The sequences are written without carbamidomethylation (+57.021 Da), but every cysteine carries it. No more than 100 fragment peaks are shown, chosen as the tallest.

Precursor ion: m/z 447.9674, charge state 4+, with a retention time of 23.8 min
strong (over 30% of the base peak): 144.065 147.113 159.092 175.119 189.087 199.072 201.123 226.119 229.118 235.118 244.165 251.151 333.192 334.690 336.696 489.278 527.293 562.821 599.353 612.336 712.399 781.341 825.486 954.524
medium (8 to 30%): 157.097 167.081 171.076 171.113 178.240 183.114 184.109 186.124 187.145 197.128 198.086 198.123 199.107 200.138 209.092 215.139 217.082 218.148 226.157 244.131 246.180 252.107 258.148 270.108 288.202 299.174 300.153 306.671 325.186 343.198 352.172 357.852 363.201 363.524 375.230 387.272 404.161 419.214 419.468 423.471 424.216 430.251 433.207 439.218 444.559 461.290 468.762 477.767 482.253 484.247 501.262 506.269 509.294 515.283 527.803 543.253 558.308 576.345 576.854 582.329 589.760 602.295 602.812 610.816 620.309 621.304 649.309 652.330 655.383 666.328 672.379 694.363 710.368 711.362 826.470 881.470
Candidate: DKVQDNHLS[+79.9663]PNKWK
Probability correct: 90%
Close rivals: none
Modified residues: phosphorylation on S9; Chemical formula: C75H118N23O26P; Matched intensity: 15%; Cleavages seen: 7 of 13; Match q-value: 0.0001; Stretches of unproven order: D1-K2, Q4-D5, N6-S9, P10-N11
Fragment matches:
y1	147.11
W immonium	159.09
b2-H2O	226.12
b2	244.13
b3-H2O	325.19
y2	333.19
y5(2+)	336.70
b3	343.20
parent-H3PO4(4+)	423.47
y3	461.29
y4-NH3	558.31
y9(2+)	602.30
y10-H3PO4(2+)	610.82
y5	672.38
Probably co-isolated: DTAVELGKGPEPK (3+, m/z 447.57): b2 217.08, y2 244.17, y6 655.38, y7 712.40, y8 825.49, y9 954.52

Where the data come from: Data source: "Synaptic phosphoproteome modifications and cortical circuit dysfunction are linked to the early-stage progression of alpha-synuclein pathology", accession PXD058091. The sample comes from Mus musculus. Recorded for this sample: strain: C57; material: sensorimotor cortex homogenate; treatment: monomeric alpha-synuclein (control); time: 3 months post-injection; extract: phosphopeptide enrichment (PolyMAC). Proteolytic enzyme: trypsin. Fragment spectra were generated by HCD and measured on Orbitrap Fusion Lumos.